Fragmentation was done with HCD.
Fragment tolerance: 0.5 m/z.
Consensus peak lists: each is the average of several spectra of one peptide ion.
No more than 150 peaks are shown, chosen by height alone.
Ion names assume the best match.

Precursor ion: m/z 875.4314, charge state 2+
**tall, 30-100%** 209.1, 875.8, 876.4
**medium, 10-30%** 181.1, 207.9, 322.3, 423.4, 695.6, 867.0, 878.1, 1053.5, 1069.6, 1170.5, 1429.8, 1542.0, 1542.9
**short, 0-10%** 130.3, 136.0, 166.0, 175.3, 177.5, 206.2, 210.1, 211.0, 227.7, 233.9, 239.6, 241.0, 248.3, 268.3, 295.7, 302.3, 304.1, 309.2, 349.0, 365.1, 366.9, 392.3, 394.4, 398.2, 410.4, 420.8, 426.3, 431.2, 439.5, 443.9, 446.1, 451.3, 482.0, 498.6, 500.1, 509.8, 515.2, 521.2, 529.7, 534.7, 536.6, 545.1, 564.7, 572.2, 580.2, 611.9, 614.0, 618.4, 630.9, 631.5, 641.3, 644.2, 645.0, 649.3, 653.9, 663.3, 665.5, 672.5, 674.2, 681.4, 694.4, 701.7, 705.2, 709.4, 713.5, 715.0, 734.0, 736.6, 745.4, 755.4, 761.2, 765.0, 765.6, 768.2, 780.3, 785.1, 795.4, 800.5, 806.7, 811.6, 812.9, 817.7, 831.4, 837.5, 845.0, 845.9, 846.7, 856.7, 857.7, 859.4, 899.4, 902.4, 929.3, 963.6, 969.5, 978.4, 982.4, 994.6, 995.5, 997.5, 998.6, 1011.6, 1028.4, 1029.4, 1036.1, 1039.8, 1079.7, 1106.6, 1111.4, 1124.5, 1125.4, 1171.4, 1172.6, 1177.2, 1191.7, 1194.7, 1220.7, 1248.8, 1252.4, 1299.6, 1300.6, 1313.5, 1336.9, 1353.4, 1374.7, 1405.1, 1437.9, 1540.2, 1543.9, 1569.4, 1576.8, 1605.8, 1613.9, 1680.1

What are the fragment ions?
| m/z | ion |
|---|---|
| 181.1 | a2 |
| 209.1 | b2 |
| 304.1 | b3-H2O |
| 322.3 | b3 |
| 423.4 | a4 |
| 451.3 | b4 |
| 498.6 | y4 or b9^2 |
| 580.2 | b5 |
| 663.3 | b6-H2O |
| 681.4 | b6 |
| 695.6 | b12^2 |
| 831.4 | b8-H2O |
| 978.4 | b9-H2O |
| 1069.6 | y9 |
| 1106.6 | b10-H2O |
| 1124.5 | b10 |
| 1125.4 | b10 13C |
| 1170.5 | y10 |
| 1171.4 | y10 13C |
| 1299.6 | y11 |
| 1542.0 | y13 |
| 1542.9 | y13 13C |

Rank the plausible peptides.
HALEETPAFQQHVDK (99%)

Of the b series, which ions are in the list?
b2, b3, b4, b5, b6, b10 and b12.

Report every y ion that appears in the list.
y9, y10, y11 and y13.